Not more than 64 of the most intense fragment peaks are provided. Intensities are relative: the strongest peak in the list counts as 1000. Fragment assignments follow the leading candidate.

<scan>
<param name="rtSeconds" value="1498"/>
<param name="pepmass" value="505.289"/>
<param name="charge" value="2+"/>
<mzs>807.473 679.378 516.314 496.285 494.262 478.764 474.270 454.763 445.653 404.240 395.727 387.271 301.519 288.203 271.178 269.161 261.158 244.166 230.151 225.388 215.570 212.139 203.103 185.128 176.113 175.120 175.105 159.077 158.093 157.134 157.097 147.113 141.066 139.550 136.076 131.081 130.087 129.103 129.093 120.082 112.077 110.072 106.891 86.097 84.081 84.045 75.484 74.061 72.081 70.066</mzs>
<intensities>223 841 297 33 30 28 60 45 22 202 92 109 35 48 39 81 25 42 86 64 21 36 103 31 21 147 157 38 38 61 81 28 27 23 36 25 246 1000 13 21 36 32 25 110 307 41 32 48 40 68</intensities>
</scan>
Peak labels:
m/z 679.378: y(5)
m/z 84.081: Imm-K-NH3
m/z 516.314: y(4)
m/z 807.473: y(6)
m/z 404.240: y(6)++
m/z 175.120: y(1)
m/z 86.097: Imm-L/I
m/z 387.271: y(3)
m/z 203.103: b(2)
m/z 395.727: y(6)-NH3++
m/z 230.151: internal TK
m/z 288.203: y(2)
m/z 74.061: a(1)
m/z 454.763: y(7)++
m/z 84.045: Imm-E-H2O
m/z 72.081: Imm-V
m/z 271.178: y(2)-NH3
m/z 158.093: y(1)-NH3
m/z 212.139: internal TK-H2O
m/z 136.076: Imm-Y
m/z 496.285: prec-H2O++
m/z 494.262: b(4)
Peptide call: TTKYEVLR
P(correct): 0.99
Modifications: none | Theoretical neutral mass: 1008.5604 Da | Explained intensity: 56% | Bond coverage: 7 of 7 | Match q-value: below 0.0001 | Neutral mass: 1008.563 Da

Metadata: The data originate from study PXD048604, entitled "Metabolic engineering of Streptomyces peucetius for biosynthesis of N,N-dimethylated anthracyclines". Material from Streptomyces peucetius subsp. caesius was analysed. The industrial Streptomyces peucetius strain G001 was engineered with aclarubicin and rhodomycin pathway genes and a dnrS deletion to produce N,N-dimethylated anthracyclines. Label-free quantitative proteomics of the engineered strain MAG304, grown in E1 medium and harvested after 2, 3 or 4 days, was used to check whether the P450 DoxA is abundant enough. The sample was digested using trypsin. Precursors were fragmented using HCD; instrument: Q Exactive HF.